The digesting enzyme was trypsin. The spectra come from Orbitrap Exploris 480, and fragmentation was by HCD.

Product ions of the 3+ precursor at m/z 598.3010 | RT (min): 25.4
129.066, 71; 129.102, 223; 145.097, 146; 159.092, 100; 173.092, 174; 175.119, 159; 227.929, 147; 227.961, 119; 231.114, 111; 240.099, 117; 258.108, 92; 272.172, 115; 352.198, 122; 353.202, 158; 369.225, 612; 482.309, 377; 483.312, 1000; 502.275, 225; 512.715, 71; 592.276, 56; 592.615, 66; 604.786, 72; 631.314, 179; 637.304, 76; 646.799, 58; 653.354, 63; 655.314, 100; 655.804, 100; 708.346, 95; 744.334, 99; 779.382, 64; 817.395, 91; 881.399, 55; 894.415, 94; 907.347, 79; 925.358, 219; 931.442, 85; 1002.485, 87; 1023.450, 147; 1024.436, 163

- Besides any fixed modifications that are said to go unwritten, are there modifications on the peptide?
  No modifications to list.

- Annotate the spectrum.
  175.119  y1
637.304  y5
708.346  y6
779.382  y7
894.415  y8
1023.450  y9
604.786  y11^2
655.314  y12^2
258.108  b2
646.799  y12-NH3^2
240.099  b2-H2O
592.615  prec-NH3^3

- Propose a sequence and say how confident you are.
  1) EQLITGKEDAANNYAR (99%)

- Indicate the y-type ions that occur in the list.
  y1, y5, y6, y7, y8, y9, y11 and y12.